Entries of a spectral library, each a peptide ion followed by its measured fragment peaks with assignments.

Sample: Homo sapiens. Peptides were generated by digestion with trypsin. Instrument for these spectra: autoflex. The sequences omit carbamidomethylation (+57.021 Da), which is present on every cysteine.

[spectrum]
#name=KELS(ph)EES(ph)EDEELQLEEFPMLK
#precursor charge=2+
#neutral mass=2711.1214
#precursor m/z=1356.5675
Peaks
260.195[7%] [y(2)]
371.227[8%] [b(3)]
372.175[4%] [internal EEL]
440.255[6%] [b(4)-98]
470.278[8%] [y(4)-18]
488.288[100%] [y(4)]
489.254[6%]
490.285[6%]
569.284[9%] [b(5)-98]
570.300[5%]
571.291[3%]
635.356[40%] [y(5)]
698.334[17%] [b(6)-98]
749.327[4%]
764.395[21%] [y(6)]
767.346[5%]
796.308[19%] [b(6)]
865.328[10%] [b(7)-98]
893.438[24%] [y(7)]
896.402[5%]
968.391[3%]
976.401[5%]
994.368[7%] [b(8)-98]
1006.516[14%] [y(8)]
1006.543[6%]
1109.390[5%] [b(9)-98]
1131.026[6%]
1134.589[13%] [y(9)]
1140.457[5%]
1141.420[3%]
1225.539[4%]
1247.658[4%] [y(10)]
1247.696[4%]
1250.076[15%]
1258.590[41%]
1299.070[7%]
1299.575[18%]
1307.573[57%] [p-98^2]
1308.111[5%]
1377.706[3%]
Reliability: 0.99